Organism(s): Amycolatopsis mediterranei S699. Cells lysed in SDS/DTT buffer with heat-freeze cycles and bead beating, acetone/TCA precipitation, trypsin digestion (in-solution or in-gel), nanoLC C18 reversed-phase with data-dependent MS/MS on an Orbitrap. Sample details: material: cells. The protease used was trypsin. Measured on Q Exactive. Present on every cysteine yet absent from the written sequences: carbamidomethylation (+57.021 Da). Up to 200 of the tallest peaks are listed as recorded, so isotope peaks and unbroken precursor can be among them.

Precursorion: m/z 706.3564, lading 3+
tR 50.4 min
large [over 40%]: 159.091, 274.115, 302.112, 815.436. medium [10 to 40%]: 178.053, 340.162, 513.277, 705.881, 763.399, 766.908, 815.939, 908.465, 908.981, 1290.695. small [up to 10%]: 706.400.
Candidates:
#1 DWWPNQLDLSVLHAHSAK [probable]
Modified residues: none
Elemental formula: C97H141N27O27
Theoretical neutral mass: 2116.0490 Da
Intensity explained: 86%
Bonds covered: 5 of 17
Protein match: Catalase-peroxidase (katG, A0A9R0NXZ1)
Protein positions: 57-74
Taxon: Amycolatopsis mediterranei
Neutral mass: 2116.047 Da
Stretches of unproven order: D1-W2, N5-Q6, L7-H13, A14-K18
Peak assignments: 159.09 imm W | 274.12 a2 | 302.11 b2 | 340.16 internal PNQ | 513.28 y5 | 766.91 y14++ | 815.44 y15++ | 815.94 y15++ 13C | 908.47 y16++ | 1290.70 y12